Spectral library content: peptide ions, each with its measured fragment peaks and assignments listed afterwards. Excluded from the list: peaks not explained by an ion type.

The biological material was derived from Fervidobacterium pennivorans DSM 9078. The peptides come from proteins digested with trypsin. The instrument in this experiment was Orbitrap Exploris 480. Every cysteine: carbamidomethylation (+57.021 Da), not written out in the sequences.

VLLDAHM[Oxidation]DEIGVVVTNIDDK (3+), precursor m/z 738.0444
129.102 100 y1-18
705.341 68 y6
804.414 57 y7
903.480 49 y8
185.164 49 a2
1210.578 37 b11
1040.468 34 b9
213.159 28 b2
1059.568 26 y10
604.296 21 y5
377.167 20 y3
1245.647 19 b12-64
262.141 16 y2
520.737 16 b9^2
147.112 12 y1
Match confidence: 99%

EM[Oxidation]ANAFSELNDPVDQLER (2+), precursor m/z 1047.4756
856.452 100 y7
1414.681 52 y12
515.190 40 b5-18
1085.526 35 y9
1561.752 31 y13
545.306 28 y4
259.074 28 b2-18
175.119 27 y1
1198.603 21 y10
971.471 21 y8
1327.658 18 y11
1632.794 15 y14
120.080 14 F immonium
1615.760 13 y14-17
444.153 13 b4-18
660.328 13 y5
Match confidence: 99%

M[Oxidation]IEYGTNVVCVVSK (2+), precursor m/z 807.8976
233.131 100 a2
261.126 53 b2
390.168 48 b3
1062.558 32 y10
1225.624 28 y11
592.312 24 y5
1354.665 23 y12
234.144 19 y2
691.378 18 y6
333.213 14 y3
326.169 12 b3-64
197.128 10 b2-64
904.486 9 y8
359.175 8 internal VVC
129.102 8 y1-18
136.075 8 Y immonium
133.043 7 C(cam) immonium
790.440 6 y7
147.113 6 y1
432.282 6 y4
1336.651 6 y12-18
260.107 5 internal VC
1044.545 4 y10-18
489.235 4 b4-64
1208.584 4 y11-17
Match confidence: 99%

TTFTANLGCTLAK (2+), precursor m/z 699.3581
120.081 100 F immonium
649.334 49 y6
947.498 43 y9
1048.546 42 y10
876.461 39 y8
130.086 35 y1-17
203.102 34 b2
175.106 33 a2
185.092 27 b2-18
129.102 26 y1-18
332.161 25 b3-18
762.417 24 y7
221.128 23 internal TF-28
1195.616 22 y11
147.113 18 y1
249.123 18 internal TF
218.150 15 y2
231.113 13 internal TF-18
432.282 9 y4
433.208 7 b4-18
592.313 7 y5
Match confidence: 99%